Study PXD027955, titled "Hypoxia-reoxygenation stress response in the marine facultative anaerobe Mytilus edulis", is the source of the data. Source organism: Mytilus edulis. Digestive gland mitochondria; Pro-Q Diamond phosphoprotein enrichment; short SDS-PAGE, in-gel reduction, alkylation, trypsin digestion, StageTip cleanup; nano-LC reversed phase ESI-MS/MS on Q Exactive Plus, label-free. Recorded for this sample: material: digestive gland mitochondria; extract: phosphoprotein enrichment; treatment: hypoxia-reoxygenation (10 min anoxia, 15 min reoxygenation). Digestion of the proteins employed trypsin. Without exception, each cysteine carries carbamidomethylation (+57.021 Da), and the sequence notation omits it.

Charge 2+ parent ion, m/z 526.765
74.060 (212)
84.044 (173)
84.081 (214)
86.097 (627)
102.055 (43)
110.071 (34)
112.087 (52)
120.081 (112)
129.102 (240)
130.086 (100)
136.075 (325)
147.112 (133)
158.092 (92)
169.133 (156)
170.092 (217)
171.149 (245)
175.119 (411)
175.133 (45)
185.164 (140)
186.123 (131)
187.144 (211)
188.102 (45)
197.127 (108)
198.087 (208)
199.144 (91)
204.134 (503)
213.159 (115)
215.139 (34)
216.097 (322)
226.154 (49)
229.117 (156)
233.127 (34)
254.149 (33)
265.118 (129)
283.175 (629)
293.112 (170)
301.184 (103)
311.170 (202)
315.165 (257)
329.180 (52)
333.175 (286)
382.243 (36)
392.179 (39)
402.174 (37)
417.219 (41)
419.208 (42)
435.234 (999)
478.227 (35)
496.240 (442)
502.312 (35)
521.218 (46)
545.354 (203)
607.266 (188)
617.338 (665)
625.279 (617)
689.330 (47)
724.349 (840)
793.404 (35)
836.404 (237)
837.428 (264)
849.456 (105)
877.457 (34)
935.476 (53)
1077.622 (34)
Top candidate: GGTLVEYEGK 99%
Modified residues: none; Theoretical neutral mass: 1051.5186 Da; Intensity explained: 62%; Cleavages seen: 7 of 9; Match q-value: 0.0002; Observed mass: 1051.515 Da
Marked peaks:
724.349  y6
86.097  L/I immonium
625.279  y5
204.134  y2
496.240  y4
136.075  Y immonium
216.097  b3
333.175  y3
837.428  y7
315.165  y3-H2O
129.102  y1-H2O
84.081  K-NH3 immonium
74.060  T immonium
187.144  int. TL-CO
198.087  b3-H2O
311.170  b4-H2O
607.266  y5-H2O
84.044  E-H2O immonium
293.112  int. EY
229.117  int. VE
185.164  int. LV-CO
147.112  y1
186.123  y2-H2O
265.118  int. EY-CO
213.159  int. LV
197.127  int. TL-H2O
301.184  a4
130.086  y1-NH3
329.180  b4
521.218  int. VEYE
188.102  a3
102.055  E immonium
392.179  int. VEY
478.227  y4-H2O
215.139  int. TL